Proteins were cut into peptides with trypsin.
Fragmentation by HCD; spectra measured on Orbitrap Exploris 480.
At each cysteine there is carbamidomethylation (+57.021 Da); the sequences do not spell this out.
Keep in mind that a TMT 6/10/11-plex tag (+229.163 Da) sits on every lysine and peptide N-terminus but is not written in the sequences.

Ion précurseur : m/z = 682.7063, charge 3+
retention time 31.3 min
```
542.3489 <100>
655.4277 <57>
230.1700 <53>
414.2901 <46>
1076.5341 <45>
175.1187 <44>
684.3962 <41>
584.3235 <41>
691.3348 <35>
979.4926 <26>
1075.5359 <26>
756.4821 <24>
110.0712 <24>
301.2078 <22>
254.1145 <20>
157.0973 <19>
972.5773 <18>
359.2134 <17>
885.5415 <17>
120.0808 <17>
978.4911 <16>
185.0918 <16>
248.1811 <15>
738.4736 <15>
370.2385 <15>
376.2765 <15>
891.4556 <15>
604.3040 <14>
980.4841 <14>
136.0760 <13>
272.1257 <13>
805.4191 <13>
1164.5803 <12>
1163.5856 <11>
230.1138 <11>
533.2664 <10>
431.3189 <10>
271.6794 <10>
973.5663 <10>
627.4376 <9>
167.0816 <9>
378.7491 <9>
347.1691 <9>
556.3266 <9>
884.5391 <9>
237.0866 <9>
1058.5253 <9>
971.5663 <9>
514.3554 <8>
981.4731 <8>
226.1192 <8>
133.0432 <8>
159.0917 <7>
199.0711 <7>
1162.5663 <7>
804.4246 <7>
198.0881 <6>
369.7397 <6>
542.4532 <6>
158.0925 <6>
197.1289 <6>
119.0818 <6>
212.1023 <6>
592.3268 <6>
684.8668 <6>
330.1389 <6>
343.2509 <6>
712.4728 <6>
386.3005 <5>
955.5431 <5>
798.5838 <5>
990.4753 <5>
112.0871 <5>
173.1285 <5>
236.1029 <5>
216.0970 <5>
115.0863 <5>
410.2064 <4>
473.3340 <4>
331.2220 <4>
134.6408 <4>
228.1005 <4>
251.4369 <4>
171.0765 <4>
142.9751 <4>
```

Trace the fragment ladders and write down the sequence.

With m/z 682.7063 and charge 3+, the precursor has a neutral mass of 2045.097 Da.

y ladder from the C-terminus, baseline water + proton = 19.018:
y1 175.1187: +156.1009 = R
y3 347.1691: +172.0504 = possibly D + G
y? 533.2664: +186.0973 = possibly W, or S + V
y? 604.3040: +71.0376 = A
y? 691.3348: +87.0308 = S
y? 804.4246: +113.0898 = L/I
y? 891.4556: +87.0310 = S
y? 978.4911: +87.0355 = S
y? 1075.5359: +97.0448 = P
y? 1162.5663: +87.0304 = S
Remainder from the last y ion to MH+: 883.54 = unidentified residues

In the b series, reading runs from the N-terminus and begins at a proton (1.007):
b1 301.2078: +300.2005 = A with the terminal +229.16
b2 414.2901: +113.0823 = L/I
b3 542.3489: +128.0588 = Q
b4 655.4277: +113.0788 = L/I
b5 756.4821: +101.0544 = T
b6 884.5391: +128.0570 = Q
b7 971.5663: +87.0272 = S

Sequence with mass gaps: ALQLTQSPSSLSA<gap 186.0973><gap 172.0504>R. L stands for leucine or isoleucine, which have the same mass.

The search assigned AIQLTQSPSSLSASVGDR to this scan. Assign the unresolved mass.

186.0973 = SV (calculated 186.100)
172.0504 = GD (calculated 172.048)
Its calculated mass is 2045.096 Da, and the precursor gives 2045.097.

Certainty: confident
Annotated peaks: 175.12 = y1 | 347.17 = y3 | 533.27 = y5 | 604.30 = y6 | 691.33 = y7 | 804.42 = y8 | 891.46 = y9 | 978.49 = y10 | 1075.54 = y11 | 1162.57 = y12 | 301.21 = b1 | 414.29 = b2 | 542.35 = b3 | 655.43 = b4 | 756.48 = b5 | 884.54 = b6 | 971.57 = b7 | 158.09 = y1-NH3 | 330.14 = y3-NH3 | 738.47 = b5-H2O | 386.30 = a2 | 514.36 = a3 | 627.44 = a4 | 157.10 = int(VG) | 167.08 = int(SP-H2O) | 185.09 = int(SP) | 198.09 = int(QS-H2O) | 212.10 = int(TQ-H2O) | 216.10 = int(QS) | 230.11 = int(TQ) | 254.11 = int(SPS-H2O) | 272.13 = int(SPS) | 112.09 = Imm-R-NH3 | 230.17 = whole tag